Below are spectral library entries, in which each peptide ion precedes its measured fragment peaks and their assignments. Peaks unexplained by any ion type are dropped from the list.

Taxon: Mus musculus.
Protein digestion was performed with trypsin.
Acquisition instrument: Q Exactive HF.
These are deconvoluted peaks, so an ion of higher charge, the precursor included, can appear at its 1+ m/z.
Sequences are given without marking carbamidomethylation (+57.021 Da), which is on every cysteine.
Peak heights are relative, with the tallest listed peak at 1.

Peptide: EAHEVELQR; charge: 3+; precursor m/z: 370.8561
101.072:0.07 <Imm-Q> / 102.056:0.43 <a1> / 110.072:0.27 <Imm-H>
112.087:0.05 <Imm-R-17> / 158.093:0.09 <y1-17> / 175.119:0.58 <y1>
209.104:0.09 <int. AH> / 242.150:0.06 <int. LQ> / 267.109:0.10 <int. HE>
285.167:0.06 <y2-18> / 286.151:0.49 <y2-17> / 303.178:1.00 <y2>
320.136:0.51 <b3-18> / 338.146:0.15 <b3> / 416.262:0.76 <y3>
449.178:0.89 <b4-18> / 467.190:0.13 <b4> / 527.295:0.55 <y4-18>
545.305:0.18 <y4> / 548.247:0.50 <b5-18> / 566.258:0.08 <b5>
677.290:0.17 <b6-18> / 695.300:0.05 <b6>
Certainty: 0.99

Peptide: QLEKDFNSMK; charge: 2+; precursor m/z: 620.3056
101.072:0.07 <a1> / 102.056:0.11 <Imm-E> / 104.054:0.12 <Imm-M>
120.081:0.07 <Imm-F> / 129.103:1.00 <y1-18> / 130.087:0.42 <y1-17>
147.113:0.63 <y1> / 214.156:0.31 <a2> / 224.140:0.15 <b2-18>
225.124:0.09 <b2-17> / 242.151:0.11 <b2> / 278.154:0.15 <y2>
353.183:0.09 <b3-18> / 365.186:0.13 <y3> / 435.214:0.13 <y7(2+)>
479.230:0.06 <y4> / 490.731:0.09 <y8-18(2+)> / 499.735:0.04 <y8(2+)>
597.289:0.09 <b5-17> / 626.299:0.21 <y5> / 741.326:0.33 <y6>
858.401:0.04 <b7-17> / 869.421:0.21 <y7> / 998.463:0.28 <y8>
1239.610:0.17 <p>
Certainty: 0.99

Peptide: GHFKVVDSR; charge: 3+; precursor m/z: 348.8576
110.072:0.12 <Imm-H> / 112.087:0.03 <Imm-R-17> / 120.081:1.00 <Imm-F>
158.093:0.05 <y1-17> / 167.093:0.12 <a2> / 175.119:0.12 <y1>
195.088:0.26 <b2> / 324.146:0.03 <b3-18> / 342.157:0.10 <b3>
375.240:0.02 <int. FKV> / 377.179:0.26 <y3> / 476.247:0.13 <y4>
575.316:0.11 <y5>
Certainty: 0.99